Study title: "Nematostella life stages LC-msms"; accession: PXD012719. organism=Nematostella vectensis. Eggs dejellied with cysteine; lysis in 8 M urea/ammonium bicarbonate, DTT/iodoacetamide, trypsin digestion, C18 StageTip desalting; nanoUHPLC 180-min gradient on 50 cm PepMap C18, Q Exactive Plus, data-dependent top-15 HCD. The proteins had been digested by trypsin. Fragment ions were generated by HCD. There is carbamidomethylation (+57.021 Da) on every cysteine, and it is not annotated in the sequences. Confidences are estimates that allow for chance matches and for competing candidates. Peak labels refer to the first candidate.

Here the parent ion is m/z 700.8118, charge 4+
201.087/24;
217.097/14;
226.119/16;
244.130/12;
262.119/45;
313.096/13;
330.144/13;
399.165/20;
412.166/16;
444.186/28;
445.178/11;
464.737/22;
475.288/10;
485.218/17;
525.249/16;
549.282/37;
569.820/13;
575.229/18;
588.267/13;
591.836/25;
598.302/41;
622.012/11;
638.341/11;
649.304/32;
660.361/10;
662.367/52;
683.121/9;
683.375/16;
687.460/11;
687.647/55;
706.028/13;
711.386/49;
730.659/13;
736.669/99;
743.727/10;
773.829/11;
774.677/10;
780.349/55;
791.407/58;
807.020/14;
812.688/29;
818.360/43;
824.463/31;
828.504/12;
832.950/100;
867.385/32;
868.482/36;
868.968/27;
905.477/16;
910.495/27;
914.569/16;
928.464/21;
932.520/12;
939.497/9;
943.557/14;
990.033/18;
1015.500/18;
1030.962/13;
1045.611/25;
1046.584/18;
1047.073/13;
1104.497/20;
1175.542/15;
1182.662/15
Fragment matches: b2 201.087; int. GSV-H2O 226.119; int. GSV 244.130; int. FN 262.119; b3-H2O 330.144; b4-H2O 444.186; y8^2 464.737; y5 549.282; b5-H2O 575.229; y10^2 588.267; y17^3 649.304; y6 662.367; y18^3 687.647; y19^3 736.669; y20^3 780.349; y7 791.407; y21^3 818.360; y22^3 867.385; y8 928.464; y9 1015.500; y18^2 1030.962; y19^2 1104.497
First choice: EAFNMFDNDRNGTICSHELGSVMR (almost certain)
Chemical formula: C115H178N36O40S3 | Explained intensity: 47% | Bond coverage: 12 of 23 | Taxon: Nematostella vectensis | Order taken from the database: E1-A2, N8-I14, G20-R24